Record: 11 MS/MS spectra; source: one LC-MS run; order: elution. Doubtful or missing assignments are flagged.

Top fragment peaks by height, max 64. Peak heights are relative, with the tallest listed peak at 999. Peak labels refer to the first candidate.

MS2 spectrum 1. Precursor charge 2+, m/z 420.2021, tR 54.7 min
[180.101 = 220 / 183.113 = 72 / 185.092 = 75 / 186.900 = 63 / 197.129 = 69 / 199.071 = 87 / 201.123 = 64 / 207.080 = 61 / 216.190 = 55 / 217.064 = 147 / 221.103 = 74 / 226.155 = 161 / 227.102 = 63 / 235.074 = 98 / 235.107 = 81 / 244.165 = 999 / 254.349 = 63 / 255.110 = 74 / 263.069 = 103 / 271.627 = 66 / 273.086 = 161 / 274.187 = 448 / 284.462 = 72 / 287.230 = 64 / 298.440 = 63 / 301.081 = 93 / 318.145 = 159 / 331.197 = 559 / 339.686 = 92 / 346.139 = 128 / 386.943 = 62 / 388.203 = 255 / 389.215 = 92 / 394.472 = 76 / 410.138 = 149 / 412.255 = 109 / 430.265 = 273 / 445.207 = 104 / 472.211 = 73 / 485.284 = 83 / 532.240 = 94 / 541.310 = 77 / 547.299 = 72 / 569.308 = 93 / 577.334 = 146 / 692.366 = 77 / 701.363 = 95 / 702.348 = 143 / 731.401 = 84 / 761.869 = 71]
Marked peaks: y_2+ at 244.165; y_3+ at 331.197; y_4+ at 430.265; y_5+ at 577.334; y_6+ at 692.366; b_2+ at 263.069; b_3+ at 410.138; y_2-H2O+ at 226.155; y_4-H2O+ at 412.255; b_2-CH4SO+ at 199.071; b_3-CH4SO+ at 346.139; b_4-CH4SO+ at 445.207; b_5-CH4SO+ at 532.240; a_2+ at 235.074; prec-CH4SO++ at 388.203
Hits:
1. M[Oxidation]DFVSPK (0.99)

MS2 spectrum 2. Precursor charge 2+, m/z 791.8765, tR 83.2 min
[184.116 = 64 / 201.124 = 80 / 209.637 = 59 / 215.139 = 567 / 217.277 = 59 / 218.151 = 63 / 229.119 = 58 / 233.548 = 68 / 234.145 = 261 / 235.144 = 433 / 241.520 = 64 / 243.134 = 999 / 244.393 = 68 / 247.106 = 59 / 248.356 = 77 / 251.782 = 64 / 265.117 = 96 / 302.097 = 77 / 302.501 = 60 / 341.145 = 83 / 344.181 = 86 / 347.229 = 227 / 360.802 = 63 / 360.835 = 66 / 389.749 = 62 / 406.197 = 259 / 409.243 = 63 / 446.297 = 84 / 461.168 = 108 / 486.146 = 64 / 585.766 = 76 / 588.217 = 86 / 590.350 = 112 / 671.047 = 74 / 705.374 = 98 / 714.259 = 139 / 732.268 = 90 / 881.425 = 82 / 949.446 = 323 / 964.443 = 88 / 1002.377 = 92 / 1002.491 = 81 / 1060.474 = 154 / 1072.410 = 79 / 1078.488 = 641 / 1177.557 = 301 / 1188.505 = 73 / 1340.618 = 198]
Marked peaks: y_2+ at 234.145; y_3+ at 347.229; y_4+ at 446.297; y_6+ at 590.350; y_7+ at 705.374; y_9+ at 949.446; y_10+ at 1078.488; y_11+ at 1177.557; y_12+ at 1340.618; b_2+ at 243.134; b_3+ at 406.197; y_10-H2O+ at 1060.474; a_2+ at 215.139; internal-IS at 201.124; internal-VE at 229.119; internal-EDG at 302.097
Hits:
1. IEYVEDEDGSVISK (0.99)

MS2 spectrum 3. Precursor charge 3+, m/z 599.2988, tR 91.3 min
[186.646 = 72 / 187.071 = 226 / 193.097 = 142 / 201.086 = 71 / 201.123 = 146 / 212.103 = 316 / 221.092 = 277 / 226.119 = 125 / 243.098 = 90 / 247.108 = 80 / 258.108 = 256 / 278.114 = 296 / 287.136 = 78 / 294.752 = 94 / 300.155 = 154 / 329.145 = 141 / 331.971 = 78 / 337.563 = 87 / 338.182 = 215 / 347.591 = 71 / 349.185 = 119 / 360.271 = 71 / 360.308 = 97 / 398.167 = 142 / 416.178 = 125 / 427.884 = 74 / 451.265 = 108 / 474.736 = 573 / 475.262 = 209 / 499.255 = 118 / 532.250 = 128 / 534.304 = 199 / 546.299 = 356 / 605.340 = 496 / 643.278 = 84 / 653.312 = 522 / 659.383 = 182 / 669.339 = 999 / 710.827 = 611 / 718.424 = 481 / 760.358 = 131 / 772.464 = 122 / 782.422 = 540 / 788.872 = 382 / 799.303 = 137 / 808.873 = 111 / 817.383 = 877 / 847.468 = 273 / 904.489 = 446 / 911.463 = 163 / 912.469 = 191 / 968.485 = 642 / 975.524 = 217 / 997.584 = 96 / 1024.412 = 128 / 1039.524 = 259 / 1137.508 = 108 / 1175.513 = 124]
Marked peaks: y_5+ at 475.262; y_6+ at 546.299; y_7+ at 659.383; y_8+ at 772.464; y_11+ at 997.584; b_7+ at 799.303; b_10+ at 1024.412; b_11+ at 1137.508
Hits:
1. HAGEEM[Oxidation]QPGALLAAAGTR (0.90)
Likely co-fragmented peptide: ASAGEIAM[Oxidation]LYR (2+), giving b_4+ at 287.136; y_2+ at 338.182; b_5+ at 416.178; y_3+ at 451.265; y_5+ at 669.339; y_6+ at 782.422; y_7+ at 911.463; y_8+ at 968.485; y_9+ at 1039.524

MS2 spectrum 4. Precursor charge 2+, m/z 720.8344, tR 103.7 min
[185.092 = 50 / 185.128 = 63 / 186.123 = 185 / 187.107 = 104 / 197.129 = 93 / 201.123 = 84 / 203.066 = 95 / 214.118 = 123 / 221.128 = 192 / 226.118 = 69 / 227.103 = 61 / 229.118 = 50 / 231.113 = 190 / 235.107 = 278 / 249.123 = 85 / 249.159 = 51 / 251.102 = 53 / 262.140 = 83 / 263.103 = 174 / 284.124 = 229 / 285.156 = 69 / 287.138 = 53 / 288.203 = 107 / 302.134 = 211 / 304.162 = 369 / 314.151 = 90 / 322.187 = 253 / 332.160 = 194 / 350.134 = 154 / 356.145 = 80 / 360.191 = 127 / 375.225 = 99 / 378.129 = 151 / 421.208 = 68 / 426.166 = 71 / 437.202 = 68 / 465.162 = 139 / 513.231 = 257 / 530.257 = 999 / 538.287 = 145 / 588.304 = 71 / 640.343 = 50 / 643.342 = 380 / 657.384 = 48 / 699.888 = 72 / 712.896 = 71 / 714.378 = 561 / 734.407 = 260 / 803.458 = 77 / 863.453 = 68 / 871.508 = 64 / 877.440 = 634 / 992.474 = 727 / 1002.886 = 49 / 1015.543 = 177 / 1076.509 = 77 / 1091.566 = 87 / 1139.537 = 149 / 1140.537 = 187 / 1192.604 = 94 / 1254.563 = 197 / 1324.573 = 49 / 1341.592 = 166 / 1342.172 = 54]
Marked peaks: y_2+ at 304.162; y_4+ at 530.257; y_5+ at 643.342; y_6+ at 714.378; y_7+ at 877.440; y_8+ at 992.474; y_9+ at 1139.537; y_10+ at 1254.563; y_11+ at 1341.592; b_2+ at 187.107; b_3+ at 302.134; y_2-NH3+ at 287.138; y_4-NH3+ at 513.231; y_11-NH3+ at 1324.573; b_3-H2O+ at 284.124; internal-AL at 185.128; internal-SD at 203.066; internal-PE at 227.103; internal-YA at 235.107; internal-DF at 263.103; internal-SDF at 350.134; internal-PEE at 356.145; internal-DFD at 378.129; internal-FDY at 426.166; internal-SDFD at 465.162; y_9+ isotope at 1140.537
Hits:
1. VSDFDYALPEER (0.99)
Likely co-fragmented peptide: FTTVEEPVYLDK (2+), giving b_2+ at 249.123; y_2+ at 262.140; y_3+ at 375.225; y_4+ at 538.287; y_6+ at 734.407; y_7+ at 863.453; y_9+ at 1091.566; y_10+ at 1192.604

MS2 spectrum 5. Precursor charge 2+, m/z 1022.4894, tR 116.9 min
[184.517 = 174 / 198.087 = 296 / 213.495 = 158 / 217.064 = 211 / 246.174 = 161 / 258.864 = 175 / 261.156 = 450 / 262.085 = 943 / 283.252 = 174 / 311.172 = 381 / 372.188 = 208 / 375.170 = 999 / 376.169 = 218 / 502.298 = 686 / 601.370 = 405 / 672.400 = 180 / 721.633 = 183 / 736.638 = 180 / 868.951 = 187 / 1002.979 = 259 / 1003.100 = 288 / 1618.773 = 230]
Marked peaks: y_2+ at 261.156; y_4+ at 502.298; y_5+ at 601.370; y_6+ at 672.400; b_2+ at 262.085; b_3+ at 375.170; y_3-NH3+ at 372.188; b_2-CH4SO+ at 198.087; b_3-CH4SO+ at 311.172
Hits:
1. M[Oxidation]NIYYEQDADLAVLQNK (0.90)

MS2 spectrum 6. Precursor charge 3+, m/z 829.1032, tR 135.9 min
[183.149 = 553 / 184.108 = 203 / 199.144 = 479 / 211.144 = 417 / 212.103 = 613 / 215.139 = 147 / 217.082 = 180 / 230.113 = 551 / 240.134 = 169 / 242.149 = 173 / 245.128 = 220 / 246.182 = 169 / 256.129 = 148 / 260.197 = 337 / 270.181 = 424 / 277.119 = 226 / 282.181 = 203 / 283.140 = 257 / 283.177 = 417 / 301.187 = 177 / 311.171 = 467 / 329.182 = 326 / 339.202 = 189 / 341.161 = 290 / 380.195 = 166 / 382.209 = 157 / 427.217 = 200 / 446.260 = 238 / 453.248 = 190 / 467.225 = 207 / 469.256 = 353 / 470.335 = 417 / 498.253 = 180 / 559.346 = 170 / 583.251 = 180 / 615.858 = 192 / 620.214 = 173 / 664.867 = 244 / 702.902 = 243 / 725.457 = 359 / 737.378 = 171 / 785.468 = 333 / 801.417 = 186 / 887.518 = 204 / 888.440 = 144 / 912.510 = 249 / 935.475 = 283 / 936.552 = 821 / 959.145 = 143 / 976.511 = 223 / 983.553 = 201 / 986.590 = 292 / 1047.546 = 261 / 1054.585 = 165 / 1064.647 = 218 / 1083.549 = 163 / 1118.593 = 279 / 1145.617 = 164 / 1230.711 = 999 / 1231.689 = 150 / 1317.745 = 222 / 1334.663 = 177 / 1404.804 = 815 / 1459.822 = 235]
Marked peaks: y_2+ at 260.197; y_4+ at 470.335; y_7+ at 725.457; y_9+ at 936.552; y_10+ at 1064.647; y_13+ at 1404.804; y_13++ at 702.902; b_3+ at 230.113; b_4+ at 329.182; y_5-H2O++ at 270.181; b_3-H2O+ at 212.103; b_4-H2O+ at 311.171; b_5-H2O+ at 382.209; b_6-H2O+ at 453.248; a_4+ at 301.187; internal-VAA at 242.149; internal-PAS at 256.129; internal-NPA at 283.140; internal-PGW at 341.161; internal-PNPA at 380.195; internal-PNPAS at 467.225; internal-PGWK at 469.256
Hits:
1. AGTVAAFENGYPGWKPNPASPILK (0.90)
Likely co-fragmented peptide: TDLPLAAGM[Oxidation]NVIAEVK (2+), giving b_2+ at 217.082; y_2+ at 246.182; b_4+ at 427.217; y_4+ at 446.260; y_5+ at 559.346; y_9+ at 976.511; y_10+ at 1047.546; y_11+ at 1118.593

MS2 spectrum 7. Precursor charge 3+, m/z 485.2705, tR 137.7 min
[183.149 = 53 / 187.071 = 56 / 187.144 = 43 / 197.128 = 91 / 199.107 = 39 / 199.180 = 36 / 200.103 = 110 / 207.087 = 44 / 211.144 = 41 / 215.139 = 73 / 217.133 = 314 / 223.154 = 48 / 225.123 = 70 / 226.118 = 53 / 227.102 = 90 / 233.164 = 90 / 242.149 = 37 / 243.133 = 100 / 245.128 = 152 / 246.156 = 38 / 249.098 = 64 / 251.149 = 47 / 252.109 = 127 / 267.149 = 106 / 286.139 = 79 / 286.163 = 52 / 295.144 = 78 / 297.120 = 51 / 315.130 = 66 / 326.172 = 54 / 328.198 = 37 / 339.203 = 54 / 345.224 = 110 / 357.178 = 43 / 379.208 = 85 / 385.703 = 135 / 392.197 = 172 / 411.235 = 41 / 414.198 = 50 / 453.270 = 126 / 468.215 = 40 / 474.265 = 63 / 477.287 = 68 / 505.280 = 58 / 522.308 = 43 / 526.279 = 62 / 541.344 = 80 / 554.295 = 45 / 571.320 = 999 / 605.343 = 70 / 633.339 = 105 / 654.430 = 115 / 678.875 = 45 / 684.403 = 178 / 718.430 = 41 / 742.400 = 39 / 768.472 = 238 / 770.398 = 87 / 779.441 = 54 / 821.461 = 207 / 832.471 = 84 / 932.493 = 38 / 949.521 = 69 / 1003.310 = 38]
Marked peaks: y_4+ at 526.279; y_6+ at 770.398; y_6++ at 385.703; b_6+ at 571.320; b_6++ at 286.163; b_7+ at 684.403; b_6-NH3+ at 554.295
Hits:
1. ATGNKVLFPGFFR (0.75)
2. none of these (0.25)

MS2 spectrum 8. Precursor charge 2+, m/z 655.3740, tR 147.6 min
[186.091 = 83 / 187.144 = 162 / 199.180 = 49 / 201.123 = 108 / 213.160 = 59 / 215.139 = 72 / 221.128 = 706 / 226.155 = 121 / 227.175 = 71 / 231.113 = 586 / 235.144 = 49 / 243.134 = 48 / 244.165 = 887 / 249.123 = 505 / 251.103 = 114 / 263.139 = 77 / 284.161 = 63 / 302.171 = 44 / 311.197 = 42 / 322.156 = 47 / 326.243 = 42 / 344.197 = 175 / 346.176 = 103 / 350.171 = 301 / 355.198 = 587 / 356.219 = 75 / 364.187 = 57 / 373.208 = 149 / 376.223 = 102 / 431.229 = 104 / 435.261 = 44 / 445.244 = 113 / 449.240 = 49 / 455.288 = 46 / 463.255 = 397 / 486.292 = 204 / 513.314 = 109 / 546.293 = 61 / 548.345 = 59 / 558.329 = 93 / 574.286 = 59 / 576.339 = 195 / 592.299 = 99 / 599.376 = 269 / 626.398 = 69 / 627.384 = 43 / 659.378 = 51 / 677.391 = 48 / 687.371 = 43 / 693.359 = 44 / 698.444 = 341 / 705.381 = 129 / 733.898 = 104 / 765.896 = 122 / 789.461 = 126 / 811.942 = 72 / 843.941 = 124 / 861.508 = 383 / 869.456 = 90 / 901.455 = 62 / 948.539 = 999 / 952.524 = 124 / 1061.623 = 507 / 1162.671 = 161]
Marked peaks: y_2+ at 244.165; y_3+ at 373.208; y_4+ at 486.292; y_5+ at 599.376; y_6+ at 698.444; y_7+ at 861.508; y_8+ at 948.539; y_9+ at 1061.623; y_10+ at 1162.671; b_2+ at 249.123; b_4+ at 449.240; y_2-H2O+ at 226.155; y_3-H2O+ at 355.198; b_2-H2O+ at 231.113; b_3-H2O+ at 344.197; b_4-H2O+ at 431.229; b_6-H2O+ at 693.359; a_2+ at 221.128; internal-TI-CO at 187.144; internal-LI-CO at 199.180; internal-IS at 201.123; internal-VL at 213.160; internal-TI at 215.139; internal-LI at 227.175; internal-YV-CO at 235.144; internal-IE at 243.134; internal-SY at 251.103; internal-YV at 263.139; internal-TIS-H2O at 284.161; internal-TIS at 302.171; internal-VLI at 326.243; internal-ISY-H2O at 346.176; internal-SYV at 350.171; internal-LIE at 356.219; internal-ISY at 364.187; internal-YVL at 376.223; internal-VLIE at 455.288; internal-ISYV at 463.255
Hits:
1. FTISYVLIEPK (0.99)

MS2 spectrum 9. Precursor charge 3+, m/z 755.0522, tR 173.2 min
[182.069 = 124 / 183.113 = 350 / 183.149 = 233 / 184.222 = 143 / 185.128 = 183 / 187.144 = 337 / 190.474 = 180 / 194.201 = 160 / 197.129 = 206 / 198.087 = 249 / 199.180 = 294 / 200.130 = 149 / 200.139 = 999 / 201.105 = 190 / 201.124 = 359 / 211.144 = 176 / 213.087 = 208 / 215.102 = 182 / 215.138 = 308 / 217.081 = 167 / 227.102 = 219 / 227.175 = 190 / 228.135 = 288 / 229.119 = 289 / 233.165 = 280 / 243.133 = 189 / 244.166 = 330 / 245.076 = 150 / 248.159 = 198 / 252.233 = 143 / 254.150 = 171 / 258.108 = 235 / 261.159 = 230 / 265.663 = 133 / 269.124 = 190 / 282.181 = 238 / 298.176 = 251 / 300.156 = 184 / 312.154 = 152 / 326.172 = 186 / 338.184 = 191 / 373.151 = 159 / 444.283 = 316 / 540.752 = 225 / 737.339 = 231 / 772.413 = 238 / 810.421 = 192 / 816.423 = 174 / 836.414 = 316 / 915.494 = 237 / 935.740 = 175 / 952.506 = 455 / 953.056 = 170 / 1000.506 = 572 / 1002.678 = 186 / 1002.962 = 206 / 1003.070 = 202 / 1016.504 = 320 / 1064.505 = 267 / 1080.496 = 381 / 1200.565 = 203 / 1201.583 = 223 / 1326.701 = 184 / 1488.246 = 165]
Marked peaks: y_6+ at 737.339; y_7+ at 836.414; y_9+ at 1080.496; y_9++ at 540.752; b_2+ at 185.128; y_7-CH4SO+ at 772.413; y_9-CH4SO+ at 1016.504; b_8-NH3+ at 810.421
Hits:
1. LAGLLNNMVASVPM[Oxidation]VM[Oxidation]NAVMR (0.35)
2. LAGLLNNMVASVPM[Oxidation]VMNAVM[Oxidation]R (0.25)
3. none of these (0.40)

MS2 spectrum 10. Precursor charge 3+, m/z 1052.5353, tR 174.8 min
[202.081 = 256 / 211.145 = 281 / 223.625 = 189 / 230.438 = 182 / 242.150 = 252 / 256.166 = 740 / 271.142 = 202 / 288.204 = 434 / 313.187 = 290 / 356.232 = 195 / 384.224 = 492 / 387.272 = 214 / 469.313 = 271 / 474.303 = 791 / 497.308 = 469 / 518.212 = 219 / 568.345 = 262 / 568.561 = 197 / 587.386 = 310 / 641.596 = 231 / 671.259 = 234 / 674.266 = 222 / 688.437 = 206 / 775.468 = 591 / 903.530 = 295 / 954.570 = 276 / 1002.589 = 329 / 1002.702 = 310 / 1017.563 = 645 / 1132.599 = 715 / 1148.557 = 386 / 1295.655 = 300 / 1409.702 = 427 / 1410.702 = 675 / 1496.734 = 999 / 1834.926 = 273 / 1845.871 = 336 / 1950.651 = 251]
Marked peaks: y_2+ at 288.204; y_3+ at 387.272; y_4+ at 474.303; y_5+ at 587.386; y_6+ at 688.437; y_7+ at 775.468; y_8+ at 903.530; y_9+ at 1017.563; y_10+ at 1132.599; y_11+ at 1295.655; y_13+ at 1409.702; y_14+ at 1496.734; b_3+ at 256.166; b_6+ at 497.308; a_6+ at 469.313; internal-SN at 202.081; internal-IGA at 242.150; internal-GALA at 313.187; y_13+ isotope at 1410.702
Hits:
1. AALIGALAEGTTEISNFSGGYDNQSTLSVLR (0.90)

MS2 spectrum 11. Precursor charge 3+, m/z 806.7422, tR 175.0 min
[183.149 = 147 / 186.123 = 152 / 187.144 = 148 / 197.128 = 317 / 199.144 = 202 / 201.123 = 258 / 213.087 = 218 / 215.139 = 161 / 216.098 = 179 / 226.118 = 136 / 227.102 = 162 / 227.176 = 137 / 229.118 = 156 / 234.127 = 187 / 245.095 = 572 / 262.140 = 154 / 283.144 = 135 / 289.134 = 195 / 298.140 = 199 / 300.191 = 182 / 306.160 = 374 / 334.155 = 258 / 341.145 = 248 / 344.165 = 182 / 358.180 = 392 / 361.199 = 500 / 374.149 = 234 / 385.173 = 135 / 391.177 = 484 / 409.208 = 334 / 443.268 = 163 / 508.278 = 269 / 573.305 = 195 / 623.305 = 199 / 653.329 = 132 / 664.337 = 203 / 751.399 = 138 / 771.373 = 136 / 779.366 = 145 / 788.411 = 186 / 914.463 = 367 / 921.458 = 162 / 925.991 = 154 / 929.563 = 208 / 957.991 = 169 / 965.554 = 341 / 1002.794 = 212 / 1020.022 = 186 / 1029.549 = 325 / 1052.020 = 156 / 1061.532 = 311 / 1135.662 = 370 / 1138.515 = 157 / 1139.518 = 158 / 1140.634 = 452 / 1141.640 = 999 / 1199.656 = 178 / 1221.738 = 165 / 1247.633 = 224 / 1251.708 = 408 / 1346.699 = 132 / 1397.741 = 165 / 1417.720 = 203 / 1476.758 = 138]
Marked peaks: y_2+ at 262.140; y_3+ at 409.208; y_4+ at 508.278; y_5+ at 623.305; y_6+ at 751.399; y_7+ at 914.463; y_8+ at 1061.532; y_10+ at 1247.633; y_11+ at 1346.699; b_2+ at 201.123; b_3-H2O+ at 298.140
Hits:
1. ISDPVM[Oxidation]FGHAVSVFYKDVFDK as its M+1 isotope (0.90)

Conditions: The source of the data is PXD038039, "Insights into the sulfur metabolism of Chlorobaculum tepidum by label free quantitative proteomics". In terms of species, the sample is from Chlorobaculum tepidum TLS. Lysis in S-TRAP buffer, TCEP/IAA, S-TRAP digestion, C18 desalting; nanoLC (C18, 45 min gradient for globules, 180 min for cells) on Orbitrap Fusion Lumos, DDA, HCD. Conditions of this sample: material: whole cell lysate; time: 40 hours post incubation. The digest was prepared with trypsin. Peptide fragmentation: HCD.